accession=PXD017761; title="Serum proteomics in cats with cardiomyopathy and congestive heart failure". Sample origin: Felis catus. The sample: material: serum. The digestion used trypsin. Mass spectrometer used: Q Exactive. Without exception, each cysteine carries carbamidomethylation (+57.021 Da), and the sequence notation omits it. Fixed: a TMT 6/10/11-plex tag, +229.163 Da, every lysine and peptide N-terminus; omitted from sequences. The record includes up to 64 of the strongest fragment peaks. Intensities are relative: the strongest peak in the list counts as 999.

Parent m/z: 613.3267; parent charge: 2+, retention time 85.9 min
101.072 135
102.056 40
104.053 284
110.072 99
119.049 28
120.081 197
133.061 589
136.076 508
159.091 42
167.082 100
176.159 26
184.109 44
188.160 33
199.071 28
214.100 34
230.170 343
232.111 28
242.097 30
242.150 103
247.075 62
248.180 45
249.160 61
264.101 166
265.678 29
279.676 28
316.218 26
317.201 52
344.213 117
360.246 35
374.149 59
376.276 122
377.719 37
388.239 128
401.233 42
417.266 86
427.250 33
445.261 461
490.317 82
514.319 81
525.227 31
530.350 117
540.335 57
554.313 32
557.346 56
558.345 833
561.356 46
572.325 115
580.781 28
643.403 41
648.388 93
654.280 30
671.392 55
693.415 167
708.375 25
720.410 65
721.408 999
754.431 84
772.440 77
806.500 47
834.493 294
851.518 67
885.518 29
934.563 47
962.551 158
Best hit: NTLYLQMN
Assignment confidence: 75%
Lower-ranked matches: NTIYLQMN, 25%
These differ only by I and L, which have the same mass.
Annotated peaks (first sequence): b4 = 721.408; b3 = 558.345; y1 = 133.061; immonium Y = 136.076; b2 = 445.261; tag ion = 230.170; b5 = 834.493; immonium M = 104.053; a4 = 693.415; y2 = 264.101; b6 = 962.551; immonium Q = 101.072; b1 = 344.213; a3 = 530.350; internal LQ = 242.150; a2 = 417.266; y2-NH3 = 247.075; y3-H2O = 374.149; b3-H2O = 540.335; a6 = 934.563; a5 = 806.500; b2-H2O = 427.250; a1 = 316.218